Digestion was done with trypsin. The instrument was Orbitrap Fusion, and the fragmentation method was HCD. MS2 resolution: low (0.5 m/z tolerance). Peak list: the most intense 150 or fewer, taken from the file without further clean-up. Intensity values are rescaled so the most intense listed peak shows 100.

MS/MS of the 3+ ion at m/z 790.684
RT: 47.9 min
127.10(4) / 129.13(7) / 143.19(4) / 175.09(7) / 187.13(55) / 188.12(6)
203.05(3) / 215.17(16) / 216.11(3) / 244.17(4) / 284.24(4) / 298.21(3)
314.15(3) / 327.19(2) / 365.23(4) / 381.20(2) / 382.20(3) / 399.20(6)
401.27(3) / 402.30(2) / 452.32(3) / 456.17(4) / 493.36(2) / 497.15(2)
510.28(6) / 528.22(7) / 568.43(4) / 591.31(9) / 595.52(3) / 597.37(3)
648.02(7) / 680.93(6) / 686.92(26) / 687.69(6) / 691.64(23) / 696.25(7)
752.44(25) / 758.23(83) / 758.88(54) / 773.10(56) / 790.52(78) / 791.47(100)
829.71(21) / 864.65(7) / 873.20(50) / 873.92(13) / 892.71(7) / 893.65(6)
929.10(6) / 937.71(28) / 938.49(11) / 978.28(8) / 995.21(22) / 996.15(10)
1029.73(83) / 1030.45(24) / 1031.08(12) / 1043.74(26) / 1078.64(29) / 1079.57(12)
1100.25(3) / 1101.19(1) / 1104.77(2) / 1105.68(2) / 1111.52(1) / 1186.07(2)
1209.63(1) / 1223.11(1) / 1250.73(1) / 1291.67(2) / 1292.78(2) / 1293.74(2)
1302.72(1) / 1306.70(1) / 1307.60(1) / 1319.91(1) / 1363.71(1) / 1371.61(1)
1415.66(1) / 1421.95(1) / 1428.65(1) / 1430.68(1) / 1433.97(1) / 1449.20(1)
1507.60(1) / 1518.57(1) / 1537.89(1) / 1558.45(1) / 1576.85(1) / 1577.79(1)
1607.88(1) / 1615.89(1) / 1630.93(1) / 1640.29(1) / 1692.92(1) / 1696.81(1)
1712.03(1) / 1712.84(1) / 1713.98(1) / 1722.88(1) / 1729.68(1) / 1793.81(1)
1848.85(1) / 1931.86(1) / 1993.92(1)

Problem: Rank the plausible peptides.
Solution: TLS[+79.9663]DESIYSSQREHFFTSR
Confidence in the match: confident

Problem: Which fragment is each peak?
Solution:
| m/z | ion |
|---|---|
| 1029.73 | y17-H3PO4++ |
| 758.23 | p-H3PO4+++ |
| 773.10 | y12++ |
| 187.13 | a2 |
| 873.20 | y14++ |
| 1078.64 | y17++ |
| 937.71 | y15++ |
| 686.92 | y17-H3PO4+++ |
| 691.64 | y11++ |
| 995.21 | y16++ |
| 829.71 | y13++ |
| 215.17 | b2 |
| 978.28 | b9-H3PO4 |
| 175.09 | y1 |
| 648.02 | y10++ |
| 528.22 | b5-H3PO4 |
| 399.20 | b4-H3PO4 |
| 510.28 | y4 |
| 244.17 | y2-H2O |
| 284.24 | b3-H3PO4 |
| 597.37 | b11-H3PO4++ |
| 595.52 | y9-H2O++ |
| 382.20 | b3 |
| 497.15 | b4 |
| 493.36 | y4-NH3 |
| 1291.67 | b11 |
| 1292.78 | b11 M+1 |

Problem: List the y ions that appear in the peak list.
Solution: y1, y4, y10, y11, y12, y13, y14, y15, y16 and y17.

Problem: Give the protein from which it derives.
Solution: Signal-induced proliferation-associated 1-like protein 1 (Sipa1l1, Q8C0T5), residues 1562 to 1580.

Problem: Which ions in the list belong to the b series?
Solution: b2, b3, b4 and b11.